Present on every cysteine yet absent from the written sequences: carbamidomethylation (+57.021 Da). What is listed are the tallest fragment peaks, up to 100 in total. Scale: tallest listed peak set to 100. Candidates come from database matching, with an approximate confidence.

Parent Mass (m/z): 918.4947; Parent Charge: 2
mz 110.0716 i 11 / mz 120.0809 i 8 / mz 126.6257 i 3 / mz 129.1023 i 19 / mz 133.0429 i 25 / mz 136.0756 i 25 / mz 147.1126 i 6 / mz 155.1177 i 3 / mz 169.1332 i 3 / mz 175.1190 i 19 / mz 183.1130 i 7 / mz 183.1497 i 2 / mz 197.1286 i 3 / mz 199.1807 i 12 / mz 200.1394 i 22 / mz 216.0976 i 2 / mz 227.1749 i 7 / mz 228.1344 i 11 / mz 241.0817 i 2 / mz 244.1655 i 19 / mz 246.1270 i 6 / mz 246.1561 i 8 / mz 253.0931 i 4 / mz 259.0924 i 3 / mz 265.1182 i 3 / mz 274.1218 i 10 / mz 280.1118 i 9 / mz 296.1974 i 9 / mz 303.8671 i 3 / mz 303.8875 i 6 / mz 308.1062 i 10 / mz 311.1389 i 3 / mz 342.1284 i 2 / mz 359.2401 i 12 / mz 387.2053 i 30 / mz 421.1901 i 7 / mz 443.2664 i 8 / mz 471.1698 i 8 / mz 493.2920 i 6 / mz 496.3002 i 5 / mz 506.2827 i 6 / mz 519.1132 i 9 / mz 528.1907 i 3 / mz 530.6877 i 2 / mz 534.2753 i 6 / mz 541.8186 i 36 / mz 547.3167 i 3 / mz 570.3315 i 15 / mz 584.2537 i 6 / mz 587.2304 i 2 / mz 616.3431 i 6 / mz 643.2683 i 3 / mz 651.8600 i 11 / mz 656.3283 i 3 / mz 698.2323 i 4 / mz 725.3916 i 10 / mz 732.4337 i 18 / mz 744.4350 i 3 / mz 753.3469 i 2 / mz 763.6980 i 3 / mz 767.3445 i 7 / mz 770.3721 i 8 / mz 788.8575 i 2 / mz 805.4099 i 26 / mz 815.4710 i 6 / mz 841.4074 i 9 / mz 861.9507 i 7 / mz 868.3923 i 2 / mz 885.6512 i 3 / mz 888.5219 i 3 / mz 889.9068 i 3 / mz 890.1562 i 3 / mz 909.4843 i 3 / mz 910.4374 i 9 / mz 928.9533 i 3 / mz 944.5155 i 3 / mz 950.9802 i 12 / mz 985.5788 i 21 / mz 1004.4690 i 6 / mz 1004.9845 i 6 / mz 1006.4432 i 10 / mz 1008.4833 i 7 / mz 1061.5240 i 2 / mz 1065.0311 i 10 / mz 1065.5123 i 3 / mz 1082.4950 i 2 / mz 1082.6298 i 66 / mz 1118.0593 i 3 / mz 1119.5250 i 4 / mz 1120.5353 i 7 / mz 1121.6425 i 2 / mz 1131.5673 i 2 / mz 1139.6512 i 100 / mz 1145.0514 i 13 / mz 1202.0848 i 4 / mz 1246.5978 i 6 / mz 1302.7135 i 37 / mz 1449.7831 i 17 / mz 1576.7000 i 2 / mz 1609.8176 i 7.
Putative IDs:
1. ILCFYGPPGVGKTSIAR - very strong
Formula: C84H134N22O22S
Calculated monoisotopic mass: 1834.9764 Da
Explained intensity: 63%
Backbone bonds with an ion: 13 of 16
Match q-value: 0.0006
Protein match: Lon protease homolog, mitochondrial (LONP1, P36776)
Location: 518-534
Observed mass: 1834.975 Da
Residues whose order the peaks leave open: G9-V10, G11-K12, T13-S14
Assignments:
m/z 120.0809: immonium F
m/z 133.0429: immonium C(cam)
m/z 136.0756: immonium Y
m/z 175.1190: y1
m/z 199.1807: a2
m/z 227.1749: b2
m/z 246.1270: internal LC-CO
m/z 246.1561: y2
m/z 274.1218: internal LC
m/z 280.1118: internal CF-CO
m/z 308.1062: internal CF
m/z 311.1389: internal FY
m/z 359.2401: y3
m/z 387.2053: b3
m/z 421.1901: internal LCF
m/z 471.1698: internal CFY
m/z 493.2920: y10^2
m/z 506.2827: a4
m/z 528.1907: internal CFYG
m/z 534.2753: b4
m/z 541.8186: y11^2
m/z 547.3167: y5
m/z 570.3315: y12^2
m/z 584.2537: internal LCFY
m/z 651.8600: y13^2
m/z 725.3916: y14^2
m/z 732.4337: y7
m/z 805.4099: y15^2
m/z 861.9507: y16^2
m/z 888.5219: y9
m/z 909.4843: precursor-H2O^2
m/z 985.5788: y10
m/z 1082.6298: y11
m/z 1121.6425: y12-H2O
m/z 1139.6512: y12
m/z 1302.7135: y13
m/z 1449.7831: y14
m/z 1609.8176: y15

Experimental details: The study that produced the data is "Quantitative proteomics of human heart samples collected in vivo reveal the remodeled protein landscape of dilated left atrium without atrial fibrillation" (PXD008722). The sample material stems from Homo sapiens. Sample conditions: material: right atrium biopsy; clinical group: mitral valve regurgitation; fraction: 7. The digest was prepared with trypsin. The fragmentation method was HCD, and the measurements were made on Q Exactive.